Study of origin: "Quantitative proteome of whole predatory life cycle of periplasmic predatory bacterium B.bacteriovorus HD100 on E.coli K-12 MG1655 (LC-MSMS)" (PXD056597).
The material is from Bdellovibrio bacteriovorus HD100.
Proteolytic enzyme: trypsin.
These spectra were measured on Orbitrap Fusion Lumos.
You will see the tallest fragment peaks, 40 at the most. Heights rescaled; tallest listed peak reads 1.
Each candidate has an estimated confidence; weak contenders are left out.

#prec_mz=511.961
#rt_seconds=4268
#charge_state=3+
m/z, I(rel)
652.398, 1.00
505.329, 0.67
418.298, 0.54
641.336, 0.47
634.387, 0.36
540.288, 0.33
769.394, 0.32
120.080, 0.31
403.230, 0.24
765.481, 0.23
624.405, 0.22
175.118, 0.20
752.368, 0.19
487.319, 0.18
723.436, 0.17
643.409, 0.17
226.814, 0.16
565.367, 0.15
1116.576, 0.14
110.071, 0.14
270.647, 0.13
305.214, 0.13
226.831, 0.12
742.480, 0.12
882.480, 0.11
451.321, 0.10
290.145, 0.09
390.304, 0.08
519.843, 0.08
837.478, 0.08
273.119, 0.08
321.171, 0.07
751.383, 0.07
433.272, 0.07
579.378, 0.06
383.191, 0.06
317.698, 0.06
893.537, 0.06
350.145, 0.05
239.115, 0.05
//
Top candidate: (tmtpro)-LSFLQTHLDR (0.99)
PTMs: a TMTpro tag on the N-terminus
Explained intensity: 81%
Cleavages seen: 9 of 9
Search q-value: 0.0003
Species: Bdellovibrio bacteriovorus
Peak identities: y(1) at 175.118, y(2) at 290.145, y(3) at 403.230, y(4) at 540.288, y(4)++ at 270.647, y(5) at 641.336, y(5)++ at 321.171, y(6) at 769.394, y(7) at 882.480, y(9) at 1116.576, b(1) at 418.298, b(2) at 505.329, b(3) at 652.398, b(4) at 765.481, b(5) at 893.537, y(2)-NH3 at 273.119, y(6)-H2O at 751.383, y(6)-NH3 at 752.368, b(2)-H2O at 487.319, b(3)-H2O at 634.387, a(1) at 390.304, a(3) at 624.405, int(TH) at 239.115, immonium H at 110.071, immonium F at 120.080, cleaved tag at 305.214